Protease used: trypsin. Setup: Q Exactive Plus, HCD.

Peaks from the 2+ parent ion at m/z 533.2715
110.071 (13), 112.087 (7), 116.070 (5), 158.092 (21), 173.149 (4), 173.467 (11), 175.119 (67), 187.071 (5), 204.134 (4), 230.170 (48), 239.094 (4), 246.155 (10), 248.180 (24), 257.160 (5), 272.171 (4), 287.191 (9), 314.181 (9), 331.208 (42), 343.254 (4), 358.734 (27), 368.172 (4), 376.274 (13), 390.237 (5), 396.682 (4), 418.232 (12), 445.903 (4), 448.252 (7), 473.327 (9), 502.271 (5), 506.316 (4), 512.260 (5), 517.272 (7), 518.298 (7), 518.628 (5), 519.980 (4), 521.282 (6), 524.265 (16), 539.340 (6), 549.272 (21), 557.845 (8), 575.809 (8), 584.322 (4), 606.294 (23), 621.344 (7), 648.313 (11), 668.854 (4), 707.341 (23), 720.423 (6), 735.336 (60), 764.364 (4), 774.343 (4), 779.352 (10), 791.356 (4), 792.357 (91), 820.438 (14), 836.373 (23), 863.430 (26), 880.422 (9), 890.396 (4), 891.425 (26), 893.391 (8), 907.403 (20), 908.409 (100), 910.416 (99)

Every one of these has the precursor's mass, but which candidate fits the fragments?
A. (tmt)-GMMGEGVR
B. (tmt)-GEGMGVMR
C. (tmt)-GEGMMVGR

A ((tmt)-GMMGEGVR).

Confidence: 0.99
What each peak is: 175.12 y1 +R, 331.21 y3 +GV, 517.27 y5 +GE, 648.31 y6 +M, 779.35 y7 +M, 287.19 b1 +(tmt)-G, 418.23 b2 +M, 549.27 b3 +M, 606.29 b4 +G, 735.34 b5 +E, 792.36 b6 +G, 891.43 b7 +V, 158.09 y1-17, 257.16 y2-17, 314.18 y3-17, 774.34 b6-18, 390.24 a2, 521.28 a3, 707.34 a5, 764.36 a6, 863.43 a7, 524.27 precursor-18(2+), 187.07 int(GE), 112.09 imm(R-17), 230.17 whole tag